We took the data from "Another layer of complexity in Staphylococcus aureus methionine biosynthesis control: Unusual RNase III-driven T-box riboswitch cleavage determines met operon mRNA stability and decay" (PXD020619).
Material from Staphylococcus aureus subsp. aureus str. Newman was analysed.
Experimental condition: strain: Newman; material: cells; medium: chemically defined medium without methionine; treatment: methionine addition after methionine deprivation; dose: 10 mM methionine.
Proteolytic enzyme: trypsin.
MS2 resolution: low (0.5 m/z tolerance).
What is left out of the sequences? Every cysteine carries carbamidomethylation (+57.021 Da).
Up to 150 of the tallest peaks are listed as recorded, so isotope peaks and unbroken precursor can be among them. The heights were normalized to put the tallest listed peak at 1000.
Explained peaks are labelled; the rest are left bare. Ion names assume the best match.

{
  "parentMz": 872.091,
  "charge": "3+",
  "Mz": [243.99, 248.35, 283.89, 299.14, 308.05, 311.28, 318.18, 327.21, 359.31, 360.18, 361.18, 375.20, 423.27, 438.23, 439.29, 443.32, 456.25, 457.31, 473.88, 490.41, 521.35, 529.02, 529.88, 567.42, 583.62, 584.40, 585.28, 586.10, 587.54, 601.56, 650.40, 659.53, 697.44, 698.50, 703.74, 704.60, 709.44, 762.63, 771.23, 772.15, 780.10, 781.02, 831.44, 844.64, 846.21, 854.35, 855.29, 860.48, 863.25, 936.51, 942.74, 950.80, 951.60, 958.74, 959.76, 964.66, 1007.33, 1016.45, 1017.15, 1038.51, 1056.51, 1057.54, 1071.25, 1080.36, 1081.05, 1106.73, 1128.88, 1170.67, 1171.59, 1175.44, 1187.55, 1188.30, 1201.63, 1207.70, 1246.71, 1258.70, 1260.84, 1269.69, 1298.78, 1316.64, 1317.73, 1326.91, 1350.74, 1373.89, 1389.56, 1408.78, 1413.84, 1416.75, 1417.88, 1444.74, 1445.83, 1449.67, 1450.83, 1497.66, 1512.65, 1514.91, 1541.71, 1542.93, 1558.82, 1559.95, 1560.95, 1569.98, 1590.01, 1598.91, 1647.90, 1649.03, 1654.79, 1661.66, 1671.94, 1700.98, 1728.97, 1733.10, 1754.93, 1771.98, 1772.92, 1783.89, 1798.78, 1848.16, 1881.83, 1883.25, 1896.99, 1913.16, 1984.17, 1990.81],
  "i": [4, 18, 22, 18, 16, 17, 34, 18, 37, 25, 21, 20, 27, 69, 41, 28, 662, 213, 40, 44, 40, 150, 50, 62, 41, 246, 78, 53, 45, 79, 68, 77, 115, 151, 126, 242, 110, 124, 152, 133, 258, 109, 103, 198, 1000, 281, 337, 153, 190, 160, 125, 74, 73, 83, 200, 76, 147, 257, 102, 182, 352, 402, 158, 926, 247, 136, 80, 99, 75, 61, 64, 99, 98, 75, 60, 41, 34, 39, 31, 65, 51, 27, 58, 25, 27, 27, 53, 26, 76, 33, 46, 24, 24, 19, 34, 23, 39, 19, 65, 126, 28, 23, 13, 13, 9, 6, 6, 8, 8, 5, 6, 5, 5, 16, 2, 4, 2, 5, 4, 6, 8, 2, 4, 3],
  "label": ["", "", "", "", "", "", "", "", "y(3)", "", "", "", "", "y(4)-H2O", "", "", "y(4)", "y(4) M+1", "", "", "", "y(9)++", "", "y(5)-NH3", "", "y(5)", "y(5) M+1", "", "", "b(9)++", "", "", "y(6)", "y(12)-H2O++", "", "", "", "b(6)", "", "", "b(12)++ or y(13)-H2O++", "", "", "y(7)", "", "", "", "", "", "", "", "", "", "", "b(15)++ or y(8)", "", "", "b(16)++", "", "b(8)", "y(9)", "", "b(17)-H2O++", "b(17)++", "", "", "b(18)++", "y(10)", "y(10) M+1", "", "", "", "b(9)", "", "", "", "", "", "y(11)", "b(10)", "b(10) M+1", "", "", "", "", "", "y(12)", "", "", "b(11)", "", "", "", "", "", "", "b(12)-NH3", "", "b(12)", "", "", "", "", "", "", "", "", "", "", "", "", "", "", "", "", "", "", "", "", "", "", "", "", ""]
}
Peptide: YTDRLLEFYDQNPDFIQPPSR, near certain, 99%
Mods: none; Elemental formula: C119H172N30O37; Monoisotopic mass: 2613.2500 Da; Explained intensity: 44%; Backbone bonds with an ion: 11 of 20; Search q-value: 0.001; Protein match: Methionine--tRNA ligase (metG, P67578); Position in protein: 177-197; Taxon: Staphylococcus aureus; Neutral mass: 2613.251 Da; Residues the ladder does not order: Y1-L6, E7-F8, P13-D14, P19-R21